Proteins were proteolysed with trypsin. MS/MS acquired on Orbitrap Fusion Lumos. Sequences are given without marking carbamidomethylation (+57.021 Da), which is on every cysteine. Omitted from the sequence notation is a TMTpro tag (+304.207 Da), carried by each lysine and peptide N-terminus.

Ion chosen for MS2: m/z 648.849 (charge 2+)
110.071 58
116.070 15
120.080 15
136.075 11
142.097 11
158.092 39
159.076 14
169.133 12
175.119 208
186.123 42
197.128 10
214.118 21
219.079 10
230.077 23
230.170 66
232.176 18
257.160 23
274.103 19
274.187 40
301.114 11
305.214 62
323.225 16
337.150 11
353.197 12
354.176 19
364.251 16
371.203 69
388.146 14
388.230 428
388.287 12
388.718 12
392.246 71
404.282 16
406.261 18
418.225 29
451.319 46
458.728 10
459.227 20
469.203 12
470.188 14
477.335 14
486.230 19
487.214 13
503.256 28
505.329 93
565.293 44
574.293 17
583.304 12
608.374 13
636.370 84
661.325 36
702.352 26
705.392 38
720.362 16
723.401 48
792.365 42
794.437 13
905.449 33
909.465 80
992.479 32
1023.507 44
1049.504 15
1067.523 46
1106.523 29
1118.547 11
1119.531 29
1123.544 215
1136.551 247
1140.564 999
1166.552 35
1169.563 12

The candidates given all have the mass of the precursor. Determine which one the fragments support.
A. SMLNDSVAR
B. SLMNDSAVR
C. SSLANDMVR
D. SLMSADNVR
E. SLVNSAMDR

Final answer: D, SLMSADNVR.

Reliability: 0.99
Peak assignments:
158.09 → y1-NH3
175.12 → y1
257.16 → y2-NH3
274.10 → internal SAD
274.19 → y2
301.11 → internal ADN
305.21 → cleaved tag
364.25 → a1
371.20 → y3-NH3
388.15 → internal SADN
388.23 → y3
392.25 → b1
477.34 → a2
486.23 → y4-NH3
503.26 → y4
505.33 → b2
574.29 → y5
608.37 → a3
636.37 → b3
661.33 → y6
705.39 → b4-H2O
723.40 → b4
792.37 → y7
794.44 → b5
905.45 → y8
909.47 → b6
1023.51 → b7